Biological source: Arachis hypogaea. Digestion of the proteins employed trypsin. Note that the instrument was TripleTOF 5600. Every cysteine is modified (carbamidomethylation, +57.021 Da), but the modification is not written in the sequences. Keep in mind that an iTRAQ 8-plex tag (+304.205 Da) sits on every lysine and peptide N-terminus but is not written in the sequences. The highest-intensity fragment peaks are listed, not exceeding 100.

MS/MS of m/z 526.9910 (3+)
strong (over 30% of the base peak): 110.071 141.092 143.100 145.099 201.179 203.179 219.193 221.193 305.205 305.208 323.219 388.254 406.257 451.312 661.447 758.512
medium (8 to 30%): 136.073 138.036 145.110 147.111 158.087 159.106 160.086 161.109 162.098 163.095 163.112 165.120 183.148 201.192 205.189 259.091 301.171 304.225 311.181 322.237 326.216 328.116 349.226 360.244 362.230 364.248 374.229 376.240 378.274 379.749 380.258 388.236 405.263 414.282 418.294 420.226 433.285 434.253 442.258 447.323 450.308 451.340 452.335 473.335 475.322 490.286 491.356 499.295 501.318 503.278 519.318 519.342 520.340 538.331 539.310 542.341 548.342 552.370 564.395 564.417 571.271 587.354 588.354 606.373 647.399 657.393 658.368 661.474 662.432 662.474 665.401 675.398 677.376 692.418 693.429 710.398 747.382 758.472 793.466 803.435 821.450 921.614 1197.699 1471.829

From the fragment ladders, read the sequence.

The precursor m/z of 526.9910 at charge 3+ translates to a neutral mass of 1577.951 Da.

y series, read from the C-terminus, beginning at water plus a proton (19.018):
y1 451.312: +432.294 = K(+304.21)
y2 564.395: +113.083 = L/I
y3 661.447: +97.052 = P
Delta (MH+ - last y): 917.51 = residues not identified by this step

b series, read from the N-terminus, beginning at a proton (1.007):
b1 406.257: +405.250 = T with the terminal +304.21
b2 519.342: +113.085 = L/I
b3 606.373: +87.031 = S
b5 821.450: +215.077 = a gap, perhaps N + T, or Q + S

Between the cleavages of b 821.450 and y 661.447, by the precursor mass: 97.07 = P

Reading, N- to C-terminus: TLS[215.077 Da]PPLK (unresolved stretches are given as masses). Any L could be I.

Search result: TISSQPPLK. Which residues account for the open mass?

SQ accounts for the 215.077 gap (calc. 215.091).
The whole peptide comes to 1577.960 Da, against 1577.951 measured.

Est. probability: 0.99
Peak assignments: 451.31 y1, 406.26 b1, 305.21 tag ion, 661.45 y3, 821.45 b5, 564.40 y2, 379.75 y4++, 588.35 b3-H2O, 675.40 b4-H2O, 606.37 b3, 519.34 b2, 587.35 y8++, 793.47 a5, 803.44 b5-H2O